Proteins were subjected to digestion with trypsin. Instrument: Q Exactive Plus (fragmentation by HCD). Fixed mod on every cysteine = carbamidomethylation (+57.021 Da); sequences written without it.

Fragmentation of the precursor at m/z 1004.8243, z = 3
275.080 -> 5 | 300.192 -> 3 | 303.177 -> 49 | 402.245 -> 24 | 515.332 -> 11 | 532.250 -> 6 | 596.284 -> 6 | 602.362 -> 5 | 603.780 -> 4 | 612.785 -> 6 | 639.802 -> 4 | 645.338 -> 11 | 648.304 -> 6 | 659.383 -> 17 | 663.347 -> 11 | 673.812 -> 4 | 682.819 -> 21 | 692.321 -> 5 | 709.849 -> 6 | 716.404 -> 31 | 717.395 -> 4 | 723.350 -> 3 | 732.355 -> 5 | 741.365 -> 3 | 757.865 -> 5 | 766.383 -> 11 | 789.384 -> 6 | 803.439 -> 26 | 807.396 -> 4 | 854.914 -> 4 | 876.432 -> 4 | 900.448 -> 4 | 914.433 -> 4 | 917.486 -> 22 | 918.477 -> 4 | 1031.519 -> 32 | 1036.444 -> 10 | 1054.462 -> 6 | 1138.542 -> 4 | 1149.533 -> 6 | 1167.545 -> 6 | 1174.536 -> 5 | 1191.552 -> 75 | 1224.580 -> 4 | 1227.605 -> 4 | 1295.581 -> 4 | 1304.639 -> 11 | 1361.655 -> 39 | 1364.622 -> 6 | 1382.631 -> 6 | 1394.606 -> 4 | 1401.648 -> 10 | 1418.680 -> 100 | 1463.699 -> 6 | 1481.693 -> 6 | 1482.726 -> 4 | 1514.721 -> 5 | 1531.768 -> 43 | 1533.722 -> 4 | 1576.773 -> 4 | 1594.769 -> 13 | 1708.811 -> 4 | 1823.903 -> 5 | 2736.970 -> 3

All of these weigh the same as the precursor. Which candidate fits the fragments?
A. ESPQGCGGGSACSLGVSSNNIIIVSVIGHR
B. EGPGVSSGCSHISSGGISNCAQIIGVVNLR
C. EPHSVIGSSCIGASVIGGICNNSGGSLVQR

C; EPHSVIGSSCIGASVIGGICNNSGGSLVQR. b and y ion matches: 0 for A, 1 for B and 31 for C.

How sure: confident
What each peak is: 1418.680 (y(14)) | 1191.552 (y(11)) | 303.177 (y(2)) | 1531.768 (y(15)) | 1361.655 (y(13)) | 1031.519 (y(10)) | 716.404 (y(7)) | 803.439 (y(8)) | 402.245 (y(3)) | 917.486 (y(9)) | 682.819 (b(14)-H2O++) | 659.383 (y(6)) | 1594.769 (b(16)) | 645.338 (b(6)-H2O) | 663.347 (b(6)) | 766.383 (y(15)++) | 1304.639 (y(12)) | 515.332 (y(4)) | 1036.444 (b(10)-H2O) | 1401.648 (y(14)-NH3) | 1364.622 (b(14)-H2O) | 532.250 (b(5)-H2O) | 1167.545 (b(11)) | 1481.693 (b(15)) | 612.785 (b(12)++) | 1149.533 (b(11)-H2O) | 1463.699 (b(15)-H2O) | 709.849 (y(14)++) | 1382.631 (b(14)) | 596.284 (y(11)++) | 789.384 (b(8)-H2O) | 648.304 (b(13)++) | 1054.462 (b(10)) | 1174.536 (y(11)-NH3) | 732.355 (b(15)-H2O++) | 757.865 (y(15)-NH3++) | 1514.721 (y(15)-NH3) | 275.080 (internal-CN) | 602.362 (y(5)) | 1224.580 (b(12)) | 603.780 (b(12)-H2O++) | 807.396 (b(8)) | 854.914 (b(18)++) | 1295.581 (b(13)) | 1576.773 (b(16)-H2O) | 1138.542 (y(23)-NH3++) | 1708.811 (b(18)) | 900.448 (y(9)-NH3) | 876.432 (b(9)-H2O) | 741.365 (b(15)++) | 300.192 (internal-SVI)